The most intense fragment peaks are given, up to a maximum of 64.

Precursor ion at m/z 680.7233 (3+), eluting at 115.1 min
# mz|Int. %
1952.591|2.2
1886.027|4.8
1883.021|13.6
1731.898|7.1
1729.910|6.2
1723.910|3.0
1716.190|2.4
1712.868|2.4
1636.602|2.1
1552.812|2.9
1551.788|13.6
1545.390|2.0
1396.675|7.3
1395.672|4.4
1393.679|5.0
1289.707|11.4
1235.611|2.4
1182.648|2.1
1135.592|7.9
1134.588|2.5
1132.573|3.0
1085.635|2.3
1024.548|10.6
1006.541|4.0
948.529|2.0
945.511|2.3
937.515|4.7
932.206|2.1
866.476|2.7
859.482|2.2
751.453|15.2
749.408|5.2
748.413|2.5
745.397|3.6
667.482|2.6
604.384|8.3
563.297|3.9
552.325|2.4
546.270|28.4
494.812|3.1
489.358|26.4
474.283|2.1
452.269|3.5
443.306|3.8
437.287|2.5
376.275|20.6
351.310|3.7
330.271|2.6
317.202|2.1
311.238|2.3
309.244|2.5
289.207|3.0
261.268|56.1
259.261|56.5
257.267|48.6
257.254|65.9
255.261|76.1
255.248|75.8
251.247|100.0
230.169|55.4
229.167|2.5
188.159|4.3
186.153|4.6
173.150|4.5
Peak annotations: y1 +K[TMT6plex] = 376.275; y2 +I = 489.358; y3 +D = 604.384; y4 +F = 751.453; y5 +D = 866.476; y6 +A = 937.515; y7 +S = 1024.548; b1 +[TMT6plex]-S = 317.202; b3 +ND = 546.270; b4(2+) +K[TMT6plex] = 452.269; b6(2+) +LS = 552.325; b8 +AD = 1289.707; b10 +FD = 1551.788; y7-18 = 1006.541; b6-18 = 1085.635; a1 = 289.207; whole tag = 230.169
Suggested sequence: [TMT6plex]-SNDK[TMT6plex]LSADFDIK[TMT6plex]
Match confidence: almost certain
Modifications: a TMT 6/10/11-plex tag on the N-terminus, a TMT 6/10/11-plex tag on K4 and a TMT 6/10/11-plex tag on K12
Elemental formula: C82[13C]12H153N18[15N]3O28
Calculated mass: 2039.1508 Da
Precursor error: -1.3 ppm
Protein: VWFD domain-containing protein (MGAL_10B092382A, A0A8B6HNF8)
Residues: 2120-2131
Observed mass: 2039.148 Da
Order not shown by the fragments: N2-D3

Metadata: The sample originates from Mytilus galloprovincialis. The sample: material: oocytes; multiplexed conditions: seawater control, DMSO 1.5 M, ethylene glycol 1.5 M, each cryoprotectant with flash freezing or monitored slow freezing; fraction: 5. Protein cleavage by trypsin. The data come from LTQ Orbitrap Elite.